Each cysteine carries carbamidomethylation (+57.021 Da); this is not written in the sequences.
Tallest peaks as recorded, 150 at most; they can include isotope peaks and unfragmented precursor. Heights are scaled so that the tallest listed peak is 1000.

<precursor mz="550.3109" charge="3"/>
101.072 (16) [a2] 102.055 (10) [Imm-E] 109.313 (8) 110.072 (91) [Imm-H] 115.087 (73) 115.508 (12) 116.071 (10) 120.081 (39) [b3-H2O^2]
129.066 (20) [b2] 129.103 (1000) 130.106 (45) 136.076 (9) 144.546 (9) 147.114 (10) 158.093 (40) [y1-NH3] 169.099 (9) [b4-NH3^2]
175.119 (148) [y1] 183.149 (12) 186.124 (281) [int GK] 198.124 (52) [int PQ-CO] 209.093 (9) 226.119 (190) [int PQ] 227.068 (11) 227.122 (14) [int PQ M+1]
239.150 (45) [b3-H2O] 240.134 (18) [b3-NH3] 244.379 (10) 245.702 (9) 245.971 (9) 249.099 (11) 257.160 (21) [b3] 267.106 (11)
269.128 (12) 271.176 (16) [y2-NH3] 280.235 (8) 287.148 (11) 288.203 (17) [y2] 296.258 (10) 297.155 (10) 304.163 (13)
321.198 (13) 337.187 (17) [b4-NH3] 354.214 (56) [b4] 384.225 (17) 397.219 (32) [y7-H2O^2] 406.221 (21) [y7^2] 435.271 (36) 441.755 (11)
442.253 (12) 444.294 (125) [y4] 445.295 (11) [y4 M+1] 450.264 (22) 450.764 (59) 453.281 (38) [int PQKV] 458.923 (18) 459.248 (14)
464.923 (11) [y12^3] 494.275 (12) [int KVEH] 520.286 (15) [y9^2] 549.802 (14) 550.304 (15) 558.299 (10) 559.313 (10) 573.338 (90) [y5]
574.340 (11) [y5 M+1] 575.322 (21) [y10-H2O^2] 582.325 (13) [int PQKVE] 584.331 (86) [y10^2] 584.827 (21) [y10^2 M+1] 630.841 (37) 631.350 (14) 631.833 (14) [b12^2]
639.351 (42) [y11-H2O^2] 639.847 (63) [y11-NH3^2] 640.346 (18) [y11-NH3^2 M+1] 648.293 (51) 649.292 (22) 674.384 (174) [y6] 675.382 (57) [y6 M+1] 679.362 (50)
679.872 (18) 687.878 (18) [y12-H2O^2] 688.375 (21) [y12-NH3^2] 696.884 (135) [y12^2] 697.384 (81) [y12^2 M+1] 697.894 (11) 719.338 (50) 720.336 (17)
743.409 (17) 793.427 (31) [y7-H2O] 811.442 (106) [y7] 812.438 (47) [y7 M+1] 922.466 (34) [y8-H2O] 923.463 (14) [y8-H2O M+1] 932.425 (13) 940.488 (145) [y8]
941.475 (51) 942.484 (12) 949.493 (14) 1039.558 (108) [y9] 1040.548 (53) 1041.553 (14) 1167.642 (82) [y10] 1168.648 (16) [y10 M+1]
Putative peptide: AGKPQKVEHTEGVLR (99%)
Elemental formula: C71H121N23O22
Calculated mass: 1647.9057 Da
Matched intensity: 58%
Protein match: ATP citrate synthase (NCU06783, V5IN52)
Residues: 108-122
Precursor neutral mass: 1647.911 Da

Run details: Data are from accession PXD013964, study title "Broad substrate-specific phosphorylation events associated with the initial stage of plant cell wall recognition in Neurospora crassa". This sample is of Neurospora crassa origin. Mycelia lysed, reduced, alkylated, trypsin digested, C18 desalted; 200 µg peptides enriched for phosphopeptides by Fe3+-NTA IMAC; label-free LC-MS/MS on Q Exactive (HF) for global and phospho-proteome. Sample details: strain: FGSC 2489; genotype: wild type; medium: Vogel's salts, pre-grown on 2% sucrose; treatment: D-galacturonic acid + L-rhamnose; dose: 1 mM each; time: 2 minute. Cleaved with trypsin.